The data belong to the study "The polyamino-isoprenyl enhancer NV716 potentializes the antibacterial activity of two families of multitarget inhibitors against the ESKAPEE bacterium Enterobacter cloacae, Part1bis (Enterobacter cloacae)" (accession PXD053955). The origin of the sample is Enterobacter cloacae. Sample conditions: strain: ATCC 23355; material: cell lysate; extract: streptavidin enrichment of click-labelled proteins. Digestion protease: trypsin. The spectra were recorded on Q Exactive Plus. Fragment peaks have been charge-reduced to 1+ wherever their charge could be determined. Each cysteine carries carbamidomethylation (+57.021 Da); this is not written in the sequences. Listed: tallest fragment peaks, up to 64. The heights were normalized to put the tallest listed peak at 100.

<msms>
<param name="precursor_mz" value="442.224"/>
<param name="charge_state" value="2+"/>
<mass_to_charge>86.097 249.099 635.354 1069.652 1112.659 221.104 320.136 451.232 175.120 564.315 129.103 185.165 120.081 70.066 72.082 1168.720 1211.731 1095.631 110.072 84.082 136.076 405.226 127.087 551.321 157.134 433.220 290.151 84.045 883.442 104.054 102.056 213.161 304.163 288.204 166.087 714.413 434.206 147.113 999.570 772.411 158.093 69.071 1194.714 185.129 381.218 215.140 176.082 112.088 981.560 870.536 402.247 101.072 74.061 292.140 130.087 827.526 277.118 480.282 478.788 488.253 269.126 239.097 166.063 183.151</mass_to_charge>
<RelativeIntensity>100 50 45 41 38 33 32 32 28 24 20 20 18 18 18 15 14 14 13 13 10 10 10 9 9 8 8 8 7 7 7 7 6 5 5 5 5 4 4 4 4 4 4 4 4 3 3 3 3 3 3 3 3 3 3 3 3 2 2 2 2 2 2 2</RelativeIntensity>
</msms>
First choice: [-17.0265]-QHAIFER 0.99
Calculated mass: 882.4348 Da; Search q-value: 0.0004; From protein: Chaperone protein DnaJ (dnaJ, A0A7H8U950); Species: Enterobacter cloacae; Residues the ladder does not order: none
What each peak is: 84.045 [a1], 86.097 [imm. L/I], 101.072 [imm. Q], 102.056 [imm. E], 110.072 [imm. H], 112.088 [imm. R-NH3], 120.081 [imm. F], 157.134 [int(AI-CO)], 158.093 [y1-NH3], 175.120 [y1], 185.129 [int(AI)], 221.104 [a2], 249.099 [b2], 277.118 [int(FE)], 292.140 [a3], 304.163 [y2], 320.136 [b3], 405.226 [a4], 433.220 [b4], 434.206 [y3-NH3], 451.232 [y3], 564.315 [y4], 635.354 [y5], 772.411 [y6], 883.442 [precursor]